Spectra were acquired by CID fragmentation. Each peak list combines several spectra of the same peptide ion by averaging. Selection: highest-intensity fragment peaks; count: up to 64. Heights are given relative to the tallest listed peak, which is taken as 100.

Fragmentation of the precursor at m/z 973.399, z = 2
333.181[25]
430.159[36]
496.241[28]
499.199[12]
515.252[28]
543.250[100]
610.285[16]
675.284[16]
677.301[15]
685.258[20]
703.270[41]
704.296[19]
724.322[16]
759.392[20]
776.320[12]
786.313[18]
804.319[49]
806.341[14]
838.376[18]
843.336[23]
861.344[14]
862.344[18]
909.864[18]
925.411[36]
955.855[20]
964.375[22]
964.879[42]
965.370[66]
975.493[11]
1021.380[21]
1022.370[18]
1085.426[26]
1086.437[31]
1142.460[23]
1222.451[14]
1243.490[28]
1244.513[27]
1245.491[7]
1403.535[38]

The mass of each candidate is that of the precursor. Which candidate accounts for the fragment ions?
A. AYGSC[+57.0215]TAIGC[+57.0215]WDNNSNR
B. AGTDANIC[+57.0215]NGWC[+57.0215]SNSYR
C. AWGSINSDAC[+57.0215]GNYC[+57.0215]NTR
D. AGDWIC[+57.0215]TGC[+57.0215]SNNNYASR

D, namely AGDWIC[+57.0215]TGC[+57.0215]SNNNYASR. Matched b and y ions stand at 1 for A, 1 for B, 1 for C and 17 for D.

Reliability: 99%
Annotation: y3 (333.181), b4 (430.159), y4 (496.241), a5 (515.252), b5 (543.250), y5 (610.285), a6 (675.284), b6-H2O (685.258), b6 (703.270), y6 (724.322), a7 (776.320), b7-H2O (786.313), b7 (804.319), y7 (838.376), b8-H2O (843.336), b8 (861.344), y8 (925.411), p-H2O++ (964.375), p-NH3++ (964.879), p-NH3++ iso1 (965.370), b9 (1021.380), b9 iso1 (1022.370), y9 (1085.426), y9 iso1 (1086.437), y10 (1142.460), b11 (1222.451), y11 (1243.490), y11 iso1 (1244.513), y12 (1403.535)